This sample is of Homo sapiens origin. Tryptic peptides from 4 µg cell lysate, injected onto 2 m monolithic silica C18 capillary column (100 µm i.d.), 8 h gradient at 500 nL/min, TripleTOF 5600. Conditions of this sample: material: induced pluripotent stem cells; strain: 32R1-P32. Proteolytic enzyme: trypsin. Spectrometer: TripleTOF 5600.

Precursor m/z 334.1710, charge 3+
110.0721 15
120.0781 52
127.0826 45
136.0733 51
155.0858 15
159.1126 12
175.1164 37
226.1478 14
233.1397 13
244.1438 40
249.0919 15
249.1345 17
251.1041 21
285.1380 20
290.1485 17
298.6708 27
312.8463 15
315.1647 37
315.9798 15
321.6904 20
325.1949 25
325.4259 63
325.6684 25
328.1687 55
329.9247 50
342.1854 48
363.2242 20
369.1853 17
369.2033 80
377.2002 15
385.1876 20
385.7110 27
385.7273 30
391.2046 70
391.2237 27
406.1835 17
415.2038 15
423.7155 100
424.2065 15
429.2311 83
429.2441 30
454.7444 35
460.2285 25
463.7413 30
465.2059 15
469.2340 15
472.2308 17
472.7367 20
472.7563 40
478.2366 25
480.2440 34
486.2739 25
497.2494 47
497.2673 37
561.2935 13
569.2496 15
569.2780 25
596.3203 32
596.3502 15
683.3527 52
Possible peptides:
* GPYSVQGHR - almost certain
Formula: C43H65N15O13; Theoretical neutral mass: 999.4886 Da; Precursor mass error: +2.5 ppm; Explained intensity: 34%; From protein: Lysine-specific demethylase 3B (KDM3B, Q7LBC6); Taxon: Homo sapiens; Observed mass: 999.491 Da; Residues whose order the peaks leave open: G7-H8
Explained peaks: 110.0721 imm H | 136.0733 imm Y | 175.1164 y1 | 249.1345 y4^2 | 290.1485 a3 | 298.6708 y5^2 | 315.1647 y8^3 | 328.1687 prec-H2O^3 | 342.1854 y6^2 | 369.2033 y3 | 415.2038 y7-NH3^2 | 423.7155 y7^2 | 497.2494 y4 | 596.3203 y5 | 683.3527 y6